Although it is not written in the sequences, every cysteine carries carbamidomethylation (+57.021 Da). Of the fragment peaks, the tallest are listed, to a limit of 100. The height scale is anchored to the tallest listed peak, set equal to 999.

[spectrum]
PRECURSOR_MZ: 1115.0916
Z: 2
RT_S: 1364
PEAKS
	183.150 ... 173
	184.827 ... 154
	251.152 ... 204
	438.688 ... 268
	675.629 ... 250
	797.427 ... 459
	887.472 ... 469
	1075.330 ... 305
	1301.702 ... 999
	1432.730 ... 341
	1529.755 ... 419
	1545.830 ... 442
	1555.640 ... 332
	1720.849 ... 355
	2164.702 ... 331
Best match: LPSKEELMGMLLSVWTAPAR
Assignment confidence: 0.60
Close rivals: something unlisted (prob. 0.40)
Neutral mass: 2228.169 Da
Peak annotations:
| m/z | ion |
|---|---|
| 183.150 | a2 |
| 797.427 | b7 |
| 887.472 | y8 |
| 1301.702 | y12 |
| 1432.730 | y13 |
| 1545.830 | y14 |

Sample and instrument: Cleavage enzyme: trypsin.